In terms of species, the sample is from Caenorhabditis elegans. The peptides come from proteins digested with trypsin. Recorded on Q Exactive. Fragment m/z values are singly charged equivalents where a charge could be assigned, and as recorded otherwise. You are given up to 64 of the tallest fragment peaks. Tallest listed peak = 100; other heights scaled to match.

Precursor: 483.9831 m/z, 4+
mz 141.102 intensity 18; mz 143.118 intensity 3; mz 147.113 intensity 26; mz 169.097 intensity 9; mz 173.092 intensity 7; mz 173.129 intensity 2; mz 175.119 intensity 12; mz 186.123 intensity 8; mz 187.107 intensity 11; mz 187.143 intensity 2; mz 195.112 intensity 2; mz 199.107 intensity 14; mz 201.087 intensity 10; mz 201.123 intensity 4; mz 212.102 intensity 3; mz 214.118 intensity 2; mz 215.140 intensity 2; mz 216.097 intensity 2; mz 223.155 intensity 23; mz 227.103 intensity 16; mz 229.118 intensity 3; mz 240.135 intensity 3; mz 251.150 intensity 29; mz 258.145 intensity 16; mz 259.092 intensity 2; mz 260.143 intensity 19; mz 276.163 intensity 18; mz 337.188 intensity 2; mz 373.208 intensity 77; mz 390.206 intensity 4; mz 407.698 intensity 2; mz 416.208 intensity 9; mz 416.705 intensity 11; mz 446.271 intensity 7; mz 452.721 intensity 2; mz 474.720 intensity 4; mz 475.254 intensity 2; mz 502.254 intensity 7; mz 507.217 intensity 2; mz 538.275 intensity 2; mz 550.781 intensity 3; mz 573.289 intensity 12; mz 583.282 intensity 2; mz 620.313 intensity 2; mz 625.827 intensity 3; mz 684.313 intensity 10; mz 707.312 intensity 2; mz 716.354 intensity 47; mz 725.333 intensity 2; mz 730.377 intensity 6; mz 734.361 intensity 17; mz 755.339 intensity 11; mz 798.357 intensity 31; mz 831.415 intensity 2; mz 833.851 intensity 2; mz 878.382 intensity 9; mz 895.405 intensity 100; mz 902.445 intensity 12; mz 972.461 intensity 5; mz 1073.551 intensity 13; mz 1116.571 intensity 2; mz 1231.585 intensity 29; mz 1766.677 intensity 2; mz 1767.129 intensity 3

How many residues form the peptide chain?
It has 16 residues.

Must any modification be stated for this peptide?
No, there is none to report.

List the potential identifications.
MKIEEVKEEDEAEPEK
Probability: 99%

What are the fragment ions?
  147.113 y1
  373.208 y3
  187.107 y3(2+)
  502.254 y4
  573.289 y5
  260.143 b2
  730.377 b6
  1116.571 b9
  1231.585 b10
  258.145 y2-H2O
  684.313 y6-H2O
  707.312 y12-H2O(2+)

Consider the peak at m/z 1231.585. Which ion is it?
Identity of m/z 1231.585: b10 - the first 10 residues (MKIEEVKEED), charge 1+.

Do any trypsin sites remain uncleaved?
Cleavage was missed after K2 and K7, for a total of 2.

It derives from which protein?
Nop domain-containing protein (nol-58, O45012), residues 453 to 468.